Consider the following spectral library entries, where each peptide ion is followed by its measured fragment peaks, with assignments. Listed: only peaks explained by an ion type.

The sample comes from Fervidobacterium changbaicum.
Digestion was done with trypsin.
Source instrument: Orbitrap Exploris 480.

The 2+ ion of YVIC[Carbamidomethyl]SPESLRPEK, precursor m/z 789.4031
133.043 11% "imm. C(cam)"
136.076 55% "imm. Y"
235.145 95% "a_2+"
246.129 10% "IC[Carbamidomethyl]-CO internal"
248.070 8% "C[Carbamidomethyl]S internal"
263.139 100% "b_2+"
274.123 16% "IC[Carbamidomethyl] internal"
373.206 6% "y_3+"
376.223 15% "b_3+"
478.263 13% "y_8++"
521.778 9% "y_9++"
601.796 17% "y_10++"
658.338 16% "y_11++"
729.424 15% "y_6+"
858.479 9% "y_7+"
955.523 95% "y_8+"
1042.558 77% "y_9+"
1185.564 13% "y_10-NH3+"
1202.582 83% "y_10+"
1315.661 46% "y_11+"
Probability correct: 0.99

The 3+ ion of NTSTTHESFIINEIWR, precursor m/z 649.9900
120.080 43% "imm. F"
159.092 5% "imm. W"
175.119 27% "y_1+"
188.102 27% "a_2+"
216.097 28% "b_2+"
228.134 7% "IN internal"
244.093 9% "NE internal"
267.109 6% "HE internal"
344.171 15% "y_2-NH3+"
357.177 11% "INE internal"
361.197 17% "y_2+"
427.195 5% "STTH internal"
474.281 26% "y_3+"
494.212 6% "b_9-H2O++"
603.321 24% "y_4+"
700.338 8% "y_5-NH3+"
717.366 100% "y_5+"
722.371 9% "y_11++"
771.323 8% "b_7+"
813.427 7% "y_6-NH3+"
830.451 72% "y_6+"
840.354 9% "b_8-H2O+"
858.352 17% "b_8+"
866.937 5% "y_14++"
943.538 18% "y_7+"
977.436 6% "a_9+"
987.418 29% "b_9-H2O+"
988.408 21% "b_9-NH3+"
1005.426 32% "b_9+"
1090.614 12% "y_8+"
1100.505 5% "b_10-H2O+"
1118.504 21% "b_10+"
1177.631 19% "y_9+"
1306.670 15% "y_10+"
Probability correct: 0.99

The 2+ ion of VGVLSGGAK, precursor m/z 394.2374
129.102 100% "a_2+"
130.086 18% "y_1-NH3+"
147.113 49% "y_1+"
157.096 19% "b_2+"
201.125 3% "y_2-NH3+"
202.083 5% "SGG internal"
218.149 7% "y_2+"
256.165 8% "b_3+"
273.121 4% "SGGA internal"
275.170 12% "y_3+"
332.193 14% "y_4+"
419.225 41% "y_5+"
514.302 5% "y_6-H2O+"
532.309 44% "y_6+"
631.378 16% "y_7+"
688.398 69% "y_8+"
Probability correct: 0.99